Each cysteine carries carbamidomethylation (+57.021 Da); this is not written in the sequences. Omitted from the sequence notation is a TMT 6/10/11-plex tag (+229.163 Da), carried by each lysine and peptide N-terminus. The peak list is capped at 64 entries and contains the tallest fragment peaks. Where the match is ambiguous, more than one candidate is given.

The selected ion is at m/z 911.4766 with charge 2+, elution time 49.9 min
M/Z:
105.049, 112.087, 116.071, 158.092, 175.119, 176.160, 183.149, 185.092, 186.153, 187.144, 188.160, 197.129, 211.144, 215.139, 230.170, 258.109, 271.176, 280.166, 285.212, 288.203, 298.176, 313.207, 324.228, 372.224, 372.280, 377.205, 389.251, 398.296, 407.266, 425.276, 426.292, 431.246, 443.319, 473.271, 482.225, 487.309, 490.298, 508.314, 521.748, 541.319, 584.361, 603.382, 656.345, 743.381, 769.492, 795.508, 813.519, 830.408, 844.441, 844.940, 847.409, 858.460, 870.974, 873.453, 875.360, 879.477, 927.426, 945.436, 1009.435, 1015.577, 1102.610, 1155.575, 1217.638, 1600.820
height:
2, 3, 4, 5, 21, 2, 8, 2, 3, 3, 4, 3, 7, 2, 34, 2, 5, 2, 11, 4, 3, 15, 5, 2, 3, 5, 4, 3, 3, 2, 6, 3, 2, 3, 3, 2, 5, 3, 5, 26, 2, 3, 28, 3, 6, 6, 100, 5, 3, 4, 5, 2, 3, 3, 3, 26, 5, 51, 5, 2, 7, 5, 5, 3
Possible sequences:
#1 M(ox)LDDSSDPILTTIR - high
Mods: oxidation on M1
Precursor error: -0.3 ppm
Explained intensity: 73%
Bond coverage: 9 of 13
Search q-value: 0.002
Protein match: Glycogen [starch] synthase, muscle (Gys1, Q9Z1E4)
Organism: Mus musculus
Observed mass: 1820.939 Da
Order taken from the database: L2-D3, S6-D7, P8-I9, L10-T11
Assigned peaks:
| m/z | ion |
|---|---|
| 112.087 | immonium R-NH3 |
| 158.092 | y1-NH3 |
| 175.119 | y1 |
| 230.170 | intact tag |
| 271.176 | y2-NH3 |
| 288.203 | y2 |
| 324.228 | int. PIL |
| 372.224 | y3-NH3 |
| 377.205 | b1 |
| 389.251 | y3 |
| 407.266 | y7++ |
| 425.276 | int. PILT |
| 426.292 | b2-CH4SO |
| 473.271 | y4-NH3 |
| 541.319 | b3-CH4SO |
| 603.382 | y5 |
| 656.345 | b4-CH4SO |
| 743.381 | b5-CH4SO |
| 795.508 | y7-H2O |
| 813.519 | y7 |
| 830.408 | b6-CH4SO |
| 879.477 | precursor-CH4SO++ |
| 945.436 | b7-CH4SO |
| 1009.435 | b7 |
| 1015.577 | y9 |
| 1102.610 | y10 |
| 1155.575 | b9-CH4SO |
| 1217.638 | y11 |

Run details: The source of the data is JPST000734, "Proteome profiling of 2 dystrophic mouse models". Derived from Mus musculus. Digest: trypsin. Fragmentation: HCD; instrument: Q Exactive.